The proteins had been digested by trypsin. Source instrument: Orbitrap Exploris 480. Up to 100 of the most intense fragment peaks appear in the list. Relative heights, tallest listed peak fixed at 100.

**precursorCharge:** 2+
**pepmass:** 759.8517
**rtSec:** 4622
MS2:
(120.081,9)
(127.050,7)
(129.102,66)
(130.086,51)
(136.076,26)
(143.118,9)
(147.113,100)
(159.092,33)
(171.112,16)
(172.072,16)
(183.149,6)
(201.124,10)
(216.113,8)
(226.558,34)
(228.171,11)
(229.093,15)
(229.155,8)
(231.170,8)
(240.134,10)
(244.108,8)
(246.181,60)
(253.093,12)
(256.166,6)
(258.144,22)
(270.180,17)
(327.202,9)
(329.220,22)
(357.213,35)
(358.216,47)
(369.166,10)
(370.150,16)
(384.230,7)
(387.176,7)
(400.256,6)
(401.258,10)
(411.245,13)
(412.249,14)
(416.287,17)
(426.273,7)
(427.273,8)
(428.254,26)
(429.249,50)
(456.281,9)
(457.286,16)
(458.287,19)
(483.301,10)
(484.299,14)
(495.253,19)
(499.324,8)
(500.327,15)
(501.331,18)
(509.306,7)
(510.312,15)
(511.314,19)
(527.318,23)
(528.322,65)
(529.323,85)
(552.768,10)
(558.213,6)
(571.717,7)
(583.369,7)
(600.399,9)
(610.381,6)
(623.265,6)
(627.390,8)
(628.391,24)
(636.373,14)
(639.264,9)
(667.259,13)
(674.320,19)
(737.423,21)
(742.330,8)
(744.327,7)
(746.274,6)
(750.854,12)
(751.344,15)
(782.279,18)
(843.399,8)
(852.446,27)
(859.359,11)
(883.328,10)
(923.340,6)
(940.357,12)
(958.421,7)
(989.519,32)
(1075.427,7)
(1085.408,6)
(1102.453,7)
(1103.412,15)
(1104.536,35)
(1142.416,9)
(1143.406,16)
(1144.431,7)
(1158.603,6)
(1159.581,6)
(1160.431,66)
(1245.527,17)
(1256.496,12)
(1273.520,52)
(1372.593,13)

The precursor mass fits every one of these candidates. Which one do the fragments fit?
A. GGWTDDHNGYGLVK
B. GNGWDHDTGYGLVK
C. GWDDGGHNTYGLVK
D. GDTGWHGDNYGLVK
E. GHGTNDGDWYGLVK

Result: B, GNGWDHDTGYGLVK.

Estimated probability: 99%
Marked peaks: 147.113 (y1), 246.181 (y2), 416.287 (y4), 636.373 (y6), 737.423 (y7), 852.446 (y8), 989.519 (y9), 495.253 (y9++), 1104.536 (y10), 552.768 (y10++), 674.320 (y12++), 172.072 (b2), 229.093 (b3), 667.259 (b6), 782.279 (b7), 883.328 (b8), 940.357 (b9), 1103.412 (b10), 1160.431 (b11), 1273.520 (b12), 1372.593 (b13), 129.102 (y1-H2O), 130.086 (y1-NH3), 228.171 (y2-H2O), 229.155 (y2-NH3), 923.340 (b9-NH3), 1085.408 (b10-H2O), 1142.416 (b11-H2O), 1143.406 (b11-NH3), 571.717 (b11-H2O++), 1256.496 (b12-NH3), 639.264 (a6), 1075.427 (a10), 1245.527 (a12), 750.854 (prec-H2O++), 751.344 (prec-NH3++), 143.118 (internal GL-CO), 171.112 (internal GL), 216.113 (internal GW-CO), 244.108 (internal GW), 253.093 (internal DH), 270.180 (internal GLV), 136.076 (Y immonium), 159.092 (W immonium)